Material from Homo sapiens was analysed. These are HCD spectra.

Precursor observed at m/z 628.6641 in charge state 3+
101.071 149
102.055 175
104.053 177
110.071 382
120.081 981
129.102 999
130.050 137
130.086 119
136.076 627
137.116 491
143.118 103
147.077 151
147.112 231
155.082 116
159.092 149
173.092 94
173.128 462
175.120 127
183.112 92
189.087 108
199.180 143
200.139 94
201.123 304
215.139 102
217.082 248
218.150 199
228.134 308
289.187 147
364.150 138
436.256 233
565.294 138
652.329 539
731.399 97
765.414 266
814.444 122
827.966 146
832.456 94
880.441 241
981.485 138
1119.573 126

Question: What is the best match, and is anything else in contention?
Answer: GGLLKDFTATDLSEFAAK
Reliability: 0.99
Alternative assignments: none in contention

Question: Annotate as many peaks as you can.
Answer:
129.102: y1-H2O
120.081: imm(F)
652.329: y6
228.134: b3
201.123: y2-NH3
765.414: y7
217.082: int TD
880.441: y8
436.256: y4
147.112: y1
218.150: y2
102.055: imm(E)
289.187: y3
981.485: y9
364.150: int DFT
565.294: y5
1119.573: b11
814.444: b8-H2O
130.086: y1-NH3
155.082: int TA-H2O
189.087: int TD-CO
731.399: b7
173.092: int TA
832.456: b8
200.139: a3

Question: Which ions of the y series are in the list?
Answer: y1, y2, y3, y4, y5, y6, y7, y8 and y9.

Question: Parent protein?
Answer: 3-ketoacyl-CoA thiolase, mitochondrial (ACAA2, P42765), residues 21 to 38.

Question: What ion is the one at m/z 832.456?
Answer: At m/z 832.456: b8, corresponding to the first 8 residues (GGLLKDFT), charge 1+.

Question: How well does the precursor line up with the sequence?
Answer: Error +1.5 ppm vs. calculated m/z 628.6632.